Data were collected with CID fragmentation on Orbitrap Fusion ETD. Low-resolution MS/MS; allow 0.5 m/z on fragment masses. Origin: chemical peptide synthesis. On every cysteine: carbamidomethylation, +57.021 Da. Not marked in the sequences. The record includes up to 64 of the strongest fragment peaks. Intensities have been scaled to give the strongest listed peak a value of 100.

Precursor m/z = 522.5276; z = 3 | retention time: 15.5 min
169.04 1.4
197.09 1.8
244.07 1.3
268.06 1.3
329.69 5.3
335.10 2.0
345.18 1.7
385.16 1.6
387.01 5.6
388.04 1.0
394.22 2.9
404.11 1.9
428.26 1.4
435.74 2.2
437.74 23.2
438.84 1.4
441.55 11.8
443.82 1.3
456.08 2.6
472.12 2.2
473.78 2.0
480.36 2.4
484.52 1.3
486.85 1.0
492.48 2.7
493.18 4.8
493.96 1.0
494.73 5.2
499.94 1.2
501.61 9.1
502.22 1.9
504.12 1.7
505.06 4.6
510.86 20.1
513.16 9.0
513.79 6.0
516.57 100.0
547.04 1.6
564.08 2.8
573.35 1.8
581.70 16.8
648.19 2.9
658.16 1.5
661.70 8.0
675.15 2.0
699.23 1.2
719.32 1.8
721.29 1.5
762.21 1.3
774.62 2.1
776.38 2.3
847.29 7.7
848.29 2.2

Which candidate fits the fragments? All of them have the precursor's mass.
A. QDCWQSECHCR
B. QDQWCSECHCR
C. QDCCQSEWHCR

C - QDCCQSEWHCR. Matched ions (b and y): 8 for A, 7 for B and 13 for C.

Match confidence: firm, 99%
Assignments: precursor-H2O+++ = 516.57 | y6++ = 437.74 | y8++ = 581.70 | y9+++ = 441.55 | y7++ = 501.61 | y9++ = 661.70 | b3-NH3 = 387.01 | y4++ = 329.69 | y5++ = 394.22 | b4 = 564.08 | y3 = 472.12 | b5-NH3 = 675.15 | b3-NH3 isotope = 388.04